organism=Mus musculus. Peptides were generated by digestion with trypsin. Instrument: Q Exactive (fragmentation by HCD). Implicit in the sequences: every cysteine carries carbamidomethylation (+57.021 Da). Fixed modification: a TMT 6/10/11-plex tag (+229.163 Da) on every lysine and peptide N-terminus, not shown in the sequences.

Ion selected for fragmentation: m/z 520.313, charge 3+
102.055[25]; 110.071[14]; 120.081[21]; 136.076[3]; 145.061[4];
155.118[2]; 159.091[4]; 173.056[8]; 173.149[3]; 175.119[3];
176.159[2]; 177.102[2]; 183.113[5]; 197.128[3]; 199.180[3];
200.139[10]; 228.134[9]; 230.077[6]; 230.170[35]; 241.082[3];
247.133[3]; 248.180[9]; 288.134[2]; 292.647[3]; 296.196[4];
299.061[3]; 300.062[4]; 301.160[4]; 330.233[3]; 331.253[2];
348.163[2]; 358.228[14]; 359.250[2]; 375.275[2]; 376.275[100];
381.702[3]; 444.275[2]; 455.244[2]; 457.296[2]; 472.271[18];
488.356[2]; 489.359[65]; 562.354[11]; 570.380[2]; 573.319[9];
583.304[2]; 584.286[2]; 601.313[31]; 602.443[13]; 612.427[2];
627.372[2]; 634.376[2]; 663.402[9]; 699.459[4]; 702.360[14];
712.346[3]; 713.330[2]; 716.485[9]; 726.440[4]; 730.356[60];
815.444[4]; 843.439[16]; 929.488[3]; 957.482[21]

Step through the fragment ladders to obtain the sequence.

The precursor, m/z 520.313 with charge state 3+, has neutral mass 1557.917 Da.

Reading the y ions from the C-terminus, with water plus a proton (19.018) as the start:
y1 376.275: +357.257 = K(+229.16)
y2 489.359: +113.084 = L/I
y3 602.443: +113.084 = L/I
y4 716.485: +114.042 = N
Remainder from the last y ion to MH+: 842.44 = unidentified residues

b series read N-terminus first; origin at a proton (1.007):
b1 358.228: +357.221 = Q with the terminal +229.16
b2 472.271: +114.043 = N
b3 601.313: +129.042 = E
b4 730.356: +129.043 = E
b5 843.439: +113.083 = L/I
b6 957.482: +114.043 = N
Gap between the last b ion and the whole peptide (MH+, less water): 583.43 = unidentified residues

matched_peptide = QNEELNLLK; calculated_mass = 1557.913 Da. The steps do not tell L from I, so the letters chosen there are not shown by the ladders.

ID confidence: confident, 99%
Peak labels: E immonium at 102.055 | LN-CO internal at 200.139 | LN internal at 228.134 | whole tag at 230.170 | a1 at 330.233 | b1 at 358.228 | y1-NH3 at 359.250 | y1 at 376.275 | a2 at 444.275 | b2-NH3 at 455.244 | b2 at 472.271 | y2 at 489.359 | a3 at 573.319 | b3-H2O at 583.304 | b3-NH3 at 584.286 | b3 at 601.313 | y3 at 602.443 | y4-NH3 at 699.459 | a4 at 702.360 | b4-H2O at 712.346 | b4-NH3 at 713.330 | y4 at 716.485 | b4 at 730.356 | a5 at 815.444 | b5 at 843.439 | a6 at 929.488 | b6 at 957.482